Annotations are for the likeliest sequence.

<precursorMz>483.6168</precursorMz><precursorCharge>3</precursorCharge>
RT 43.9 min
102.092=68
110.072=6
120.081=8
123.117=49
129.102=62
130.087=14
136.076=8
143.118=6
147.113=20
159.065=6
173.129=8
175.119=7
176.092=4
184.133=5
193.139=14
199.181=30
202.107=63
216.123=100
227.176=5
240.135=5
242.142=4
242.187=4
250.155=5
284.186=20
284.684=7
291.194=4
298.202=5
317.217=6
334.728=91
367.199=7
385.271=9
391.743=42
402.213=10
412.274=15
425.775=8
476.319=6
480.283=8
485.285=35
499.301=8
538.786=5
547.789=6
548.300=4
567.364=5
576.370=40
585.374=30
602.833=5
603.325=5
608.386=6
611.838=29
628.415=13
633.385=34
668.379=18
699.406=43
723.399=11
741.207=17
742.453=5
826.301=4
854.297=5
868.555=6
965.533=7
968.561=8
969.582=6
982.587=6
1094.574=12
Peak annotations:
147.11	y1
317.22	y3
480.28	y4
723.40	y6
965.53	y8
1094.57	y9
547.79	y9++
611.84	y10++
668.38	y11++
227.18	b2
485.29	b8++
129.10	y1-H2O
130.09	y1-NH3
242.19	y2-H2O
538.79	y9-H2O++
602.83	y10-H2O++
603.33	y10-NH3++
199.18	a2
136.08	immonium Y
Leading candidate: LLKEEIDKYGIK, 0.99
Monoisotopic mass: 1447.8286 Da
Explained intensity: 26%
Backbone bonds with an ion: 8 of 11
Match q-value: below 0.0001
From protein: NAD(P)-binding domain-containing protein (Esi_0120_0054, D7FIH3)
Protein positions: 623-634
Species: Ectocarpus siliculosus
Stretches of unproven order: E5-I6, D7-K8, G10-I11

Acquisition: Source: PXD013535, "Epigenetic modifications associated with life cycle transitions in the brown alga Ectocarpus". Species of origin: Ectocarpus siliculosus. Conditions of this sample: strain: Ec32; material: histones from isolated nuclei; extract: acid-extracted histones, SDS-PAGE gel band, protease digest. Proteins were subjected to digestion with trypsin. Fragmentation by HCD; spectra measured on Q Exactive HF-X.